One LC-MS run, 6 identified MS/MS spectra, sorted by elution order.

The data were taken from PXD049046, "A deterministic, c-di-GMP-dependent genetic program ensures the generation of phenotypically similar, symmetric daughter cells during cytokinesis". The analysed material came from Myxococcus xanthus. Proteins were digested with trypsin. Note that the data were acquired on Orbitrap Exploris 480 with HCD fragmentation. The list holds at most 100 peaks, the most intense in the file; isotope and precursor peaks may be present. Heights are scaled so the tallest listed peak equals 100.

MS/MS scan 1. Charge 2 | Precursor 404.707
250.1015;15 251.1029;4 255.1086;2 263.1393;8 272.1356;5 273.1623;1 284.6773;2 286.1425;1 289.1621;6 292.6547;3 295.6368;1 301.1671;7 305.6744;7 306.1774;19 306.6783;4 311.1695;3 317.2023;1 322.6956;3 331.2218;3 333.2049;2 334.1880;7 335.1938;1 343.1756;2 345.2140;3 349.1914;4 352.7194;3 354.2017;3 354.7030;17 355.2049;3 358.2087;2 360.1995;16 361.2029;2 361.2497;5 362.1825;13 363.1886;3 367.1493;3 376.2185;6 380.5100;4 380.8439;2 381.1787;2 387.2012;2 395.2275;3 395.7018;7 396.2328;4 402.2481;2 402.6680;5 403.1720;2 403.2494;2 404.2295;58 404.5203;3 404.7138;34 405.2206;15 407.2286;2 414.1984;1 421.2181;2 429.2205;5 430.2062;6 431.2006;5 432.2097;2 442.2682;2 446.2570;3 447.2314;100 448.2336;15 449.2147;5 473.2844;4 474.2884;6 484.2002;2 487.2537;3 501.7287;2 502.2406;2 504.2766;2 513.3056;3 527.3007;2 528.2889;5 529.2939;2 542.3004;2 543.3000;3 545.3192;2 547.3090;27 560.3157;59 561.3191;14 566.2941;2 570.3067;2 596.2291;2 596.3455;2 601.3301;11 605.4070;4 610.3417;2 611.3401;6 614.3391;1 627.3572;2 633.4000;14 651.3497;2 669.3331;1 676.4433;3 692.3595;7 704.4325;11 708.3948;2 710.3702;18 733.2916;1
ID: (pyro)-QHISANR (99%)
Modifications: cyclisation to pyroglutamate on the N-terminus
Matched intensity: 39%
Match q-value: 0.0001
Order not fixed by the main ion series: N6-R7
Interpreted peaks:
272.1356	y2-NH3
289.1621	y2
334.1880	a3
335.1938	a3 isotope
343.1756	y3-NH3
349.1914	y6++
360.1995	y3
361.2029	y3 isotope
362.1825	b3
363.1886	b3 isotope
395.7018	precursor-H2O++
421.2181	a4
429.2205	y4-H2O
430.2062	y4-NH3
431.2006	b4-H2O
447.2314	y4
448.2336	y4 isotope
449.2147	b4
502.2406	b5-H2O
542.3004	y5-H2O
560.3157	y5
561.3191	y5 isotope
Further peaks fit a co-eluting peptide: AKLEATPQGTAK [z=3] - y4 376.2185, b4 442.2682, y5 504.2766, b5 513.3056, y6 601.3301

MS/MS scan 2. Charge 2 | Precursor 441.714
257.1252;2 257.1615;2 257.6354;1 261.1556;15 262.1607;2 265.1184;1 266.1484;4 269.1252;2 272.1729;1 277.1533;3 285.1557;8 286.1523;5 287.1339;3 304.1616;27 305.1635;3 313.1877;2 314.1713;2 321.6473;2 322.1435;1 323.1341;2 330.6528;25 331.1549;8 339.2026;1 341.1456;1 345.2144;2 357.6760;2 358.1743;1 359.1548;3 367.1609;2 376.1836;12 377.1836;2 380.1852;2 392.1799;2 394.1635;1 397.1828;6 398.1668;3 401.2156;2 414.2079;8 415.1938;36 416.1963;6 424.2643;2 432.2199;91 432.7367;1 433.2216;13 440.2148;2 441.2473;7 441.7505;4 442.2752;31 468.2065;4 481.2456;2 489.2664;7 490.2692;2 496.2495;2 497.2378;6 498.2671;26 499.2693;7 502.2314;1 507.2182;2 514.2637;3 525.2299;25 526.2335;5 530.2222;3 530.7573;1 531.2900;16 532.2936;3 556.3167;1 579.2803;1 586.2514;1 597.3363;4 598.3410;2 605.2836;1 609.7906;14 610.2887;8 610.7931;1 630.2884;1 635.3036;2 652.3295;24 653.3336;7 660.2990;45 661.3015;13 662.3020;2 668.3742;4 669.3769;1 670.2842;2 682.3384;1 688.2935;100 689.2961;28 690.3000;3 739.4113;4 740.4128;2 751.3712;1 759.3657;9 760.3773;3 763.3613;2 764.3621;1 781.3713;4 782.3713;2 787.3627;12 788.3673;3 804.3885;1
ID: TEYIDNK (90%)
Modifications: none
Matched intensity: 11%
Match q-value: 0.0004
Order not fixed by the main ion series: N6-K7
Interpreted peaks:
261.1556	y2
262.1607	y2 isotope
358.1743	y3-H2O
359.1548	y3-NH3
376.1836	y3
377.1836	y3 isotope
394.1635	b3
489.2664	y4
490.2692	y4 isotope
635.3036	y5-NH3
652.3295	y5
653.3336	y5 isotope
763.3613	y6-H2O
764.3621	y6-H2O isotope
781.3713	y6
782.3713	y6 isotope

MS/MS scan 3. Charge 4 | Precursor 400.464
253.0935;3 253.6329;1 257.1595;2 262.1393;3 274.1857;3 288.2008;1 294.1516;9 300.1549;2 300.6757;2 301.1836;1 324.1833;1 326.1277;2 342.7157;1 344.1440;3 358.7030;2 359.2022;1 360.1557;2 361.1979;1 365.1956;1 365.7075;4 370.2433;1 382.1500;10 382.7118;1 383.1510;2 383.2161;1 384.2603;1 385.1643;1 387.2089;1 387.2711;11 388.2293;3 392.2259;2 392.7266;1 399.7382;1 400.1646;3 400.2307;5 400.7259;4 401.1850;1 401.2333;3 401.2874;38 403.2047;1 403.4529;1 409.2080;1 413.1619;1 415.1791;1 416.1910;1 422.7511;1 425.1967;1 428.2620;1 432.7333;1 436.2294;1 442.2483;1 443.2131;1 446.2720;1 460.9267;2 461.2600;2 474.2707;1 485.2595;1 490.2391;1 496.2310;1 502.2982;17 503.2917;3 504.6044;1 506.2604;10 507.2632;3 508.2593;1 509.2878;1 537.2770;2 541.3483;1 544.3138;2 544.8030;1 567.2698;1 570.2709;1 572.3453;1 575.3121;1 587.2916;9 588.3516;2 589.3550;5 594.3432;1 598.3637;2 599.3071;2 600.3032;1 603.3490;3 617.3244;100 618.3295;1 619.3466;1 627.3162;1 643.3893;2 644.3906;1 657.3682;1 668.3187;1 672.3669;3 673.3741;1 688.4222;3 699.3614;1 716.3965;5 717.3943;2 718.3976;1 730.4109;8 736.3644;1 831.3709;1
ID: SMGHVAATKPLPFDK (90%)
Modifications: none
Matched intensity: 11%
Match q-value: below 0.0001
Order not fixed by the main ion series: G3-H4, A6-T8, D14-K15
Interpreted peaks:
253.6329	y4++
262.1393	y2
358.7030	y6++
359.2022	y6++ isotope
365.1956	b11+++
385.1643	a4
409.2080	y3
413.1619	b4
422.7511	y7++
460.9267	y13+++
461.2600	y13+++ isotope
504.6044	y14+++
506.2604	y4
507.2632	y4 isotope
544.3138	y10++
619.3466	y5
716.3965	y6
717.3943	y6 isotope
718.3976	y6 2nd isotope
Further peaks fit a co-eluting peptide: ALDDLVR [z=2] - y2 274.1857, b3 300.1549, y3 387.2711, b4 415.1791, y4 502.2982, y5 617.3244, y6 730.4109

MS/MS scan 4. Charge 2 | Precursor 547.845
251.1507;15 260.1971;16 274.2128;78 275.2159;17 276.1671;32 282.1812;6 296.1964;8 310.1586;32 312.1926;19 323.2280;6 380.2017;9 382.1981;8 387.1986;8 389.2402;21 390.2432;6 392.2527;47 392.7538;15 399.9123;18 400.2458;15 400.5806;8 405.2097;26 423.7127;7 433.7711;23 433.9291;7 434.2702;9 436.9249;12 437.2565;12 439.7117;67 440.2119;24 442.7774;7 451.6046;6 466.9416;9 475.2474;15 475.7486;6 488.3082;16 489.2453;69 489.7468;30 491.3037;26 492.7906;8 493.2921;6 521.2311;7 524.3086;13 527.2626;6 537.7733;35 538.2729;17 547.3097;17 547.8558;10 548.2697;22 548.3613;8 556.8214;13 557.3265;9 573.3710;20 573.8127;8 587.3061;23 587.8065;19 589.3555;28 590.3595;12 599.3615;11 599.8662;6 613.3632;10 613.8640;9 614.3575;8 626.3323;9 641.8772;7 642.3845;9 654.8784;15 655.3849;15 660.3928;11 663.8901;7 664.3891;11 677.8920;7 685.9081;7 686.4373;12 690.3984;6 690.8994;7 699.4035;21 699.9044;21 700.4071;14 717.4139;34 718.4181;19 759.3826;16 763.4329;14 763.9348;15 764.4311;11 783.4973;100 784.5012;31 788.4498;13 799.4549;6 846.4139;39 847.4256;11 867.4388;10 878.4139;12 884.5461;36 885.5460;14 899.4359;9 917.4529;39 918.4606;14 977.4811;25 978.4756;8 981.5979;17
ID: LPTPIAIELK (99%)
Modifications: none
Matched intensity: 23%
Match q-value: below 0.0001
Order not fixed by the main ion series: P4-I7, L9-K10
Interpreted peaks:
260.1971	y2
282.1812	int(PIA)
312.1926	b3
389.2402	y3
390.2432	y3 isotope
392.2527	y7++
392.7538	y7++ isotope
433.7711	y8-H2O++
434.2702	y8-H2O++ isotope
442.7774	y8++
491.3037	y9++
524.3086	int(PIAIE)
783.4973	y7
784.5012	y7 isotope
884.5461	y8
885.5460	y8 isotope
981.5979	y9

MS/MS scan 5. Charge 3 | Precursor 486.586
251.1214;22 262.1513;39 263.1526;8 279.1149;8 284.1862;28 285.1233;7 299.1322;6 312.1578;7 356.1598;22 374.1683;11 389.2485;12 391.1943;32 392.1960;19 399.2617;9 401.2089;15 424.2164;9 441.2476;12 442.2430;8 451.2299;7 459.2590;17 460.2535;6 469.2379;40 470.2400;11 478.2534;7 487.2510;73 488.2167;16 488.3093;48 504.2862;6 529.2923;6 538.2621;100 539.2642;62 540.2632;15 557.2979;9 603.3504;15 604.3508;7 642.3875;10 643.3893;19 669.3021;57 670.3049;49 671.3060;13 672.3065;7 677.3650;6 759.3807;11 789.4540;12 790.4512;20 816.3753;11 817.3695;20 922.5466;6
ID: IKDTLAFMFESR (90%)
Modifications: none
Matched intensity: 44%
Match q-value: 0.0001
Order not fixed by the main ion series: I1-A6, S11-R12
Interpreted peaks:
262.1513	y2
263.1526	y2 isotope
374.1683	y3-NH3
391.1943	y3
538.2621	y4
539.2642	y4 isotope
540.2632	y4 2nd isotope
642.3875	b6
669.3021	y5
670.3049	y5 isotope
671.3060	y5 2nd isotope
672.3065	y5 3rd isotope
789.4540	b7
816.3753	y6

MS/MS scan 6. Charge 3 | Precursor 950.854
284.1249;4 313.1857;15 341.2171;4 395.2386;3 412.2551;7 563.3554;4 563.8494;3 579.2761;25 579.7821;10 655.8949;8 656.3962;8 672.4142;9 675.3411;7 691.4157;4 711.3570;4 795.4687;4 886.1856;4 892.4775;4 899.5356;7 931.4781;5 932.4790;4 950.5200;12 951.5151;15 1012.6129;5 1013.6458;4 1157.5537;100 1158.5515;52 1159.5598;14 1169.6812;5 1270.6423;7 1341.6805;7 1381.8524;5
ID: LAQVFLNLLINAAQALPEGQAGTNEVR (90%)
Modifications: none
Matched intensity: 74%
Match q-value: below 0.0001
Order not fixed by the main ion series: L1-Q3, F5-L6, N7-L8, I10-Q14, P17-A21, G22-R27
Interpreted peaks:
284.1249	int(PEG)
313.1857	b3
341.2171	int(LNL)
412.2551	b4
579.2761	y11++
579.7821	y11++ isotope
672.4142	b6
675.3411	y6
899.5356	b8
1012.6129	b9
1157.5537	y11
1158.5515	y11 isotope
1159.5598	y11 2nd isotope
1270.6423	y12
1341.6805	y13